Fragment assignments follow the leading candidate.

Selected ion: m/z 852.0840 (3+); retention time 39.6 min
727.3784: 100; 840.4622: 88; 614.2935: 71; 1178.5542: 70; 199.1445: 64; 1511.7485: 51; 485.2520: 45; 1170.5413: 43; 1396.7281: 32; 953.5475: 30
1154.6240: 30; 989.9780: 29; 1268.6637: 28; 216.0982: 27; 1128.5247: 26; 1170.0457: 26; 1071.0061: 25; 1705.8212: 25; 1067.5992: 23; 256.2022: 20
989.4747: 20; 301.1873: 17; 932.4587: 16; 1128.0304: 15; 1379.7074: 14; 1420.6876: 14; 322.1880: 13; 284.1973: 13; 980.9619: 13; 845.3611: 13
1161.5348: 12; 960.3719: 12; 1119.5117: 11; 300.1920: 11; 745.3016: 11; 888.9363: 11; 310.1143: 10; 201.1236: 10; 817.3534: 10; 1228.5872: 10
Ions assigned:
322.19,y2
485.25,y3
614.29,y4
727.38,y5
840.46,y6
953.55,y7
1067.60,y8
1154.62,y9
1268.66,y10
1396.73,y11
1511.75,y12
1705.82,y13
888.94,y14^2
932.46,y15^2
989.47,y16^2
1071.01,y17^2
1128.03,y18^2
1178.55,y19^2
199.14,b2
300.19,b3
1379.71,y11-NH3
980.96,y16-NH3^2
1119.51,y18-NH3^2
1170.05,y19-NH3^2
201.12,int VT
216.10,int TN
310.11,int H(+57.02)D
989.98,y16^2 iso1
1128.52,y18^2 iso1
1170.54,y19-NH3^2 iso1
Possible sequences:
1. VVTNYNSAH(+57.02)DQNSNLLIEYFR, 0.90
Bonds covered: 18 of 20
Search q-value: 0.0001
Precursor neutral mass: 2553.230 Da
Order not fixed by the main ion series: F20-R21

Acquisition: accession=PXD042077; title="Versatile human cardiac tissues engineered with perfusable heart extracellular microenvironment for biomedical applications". Organism: Sus scrofa domesticus. Recorded for this sample: material: decellularized heart extracellular matrix hydrogel. Digestion was done with trypsin. The instrument in this experiment was Q Exactive HF; ions were fragmented by HCD.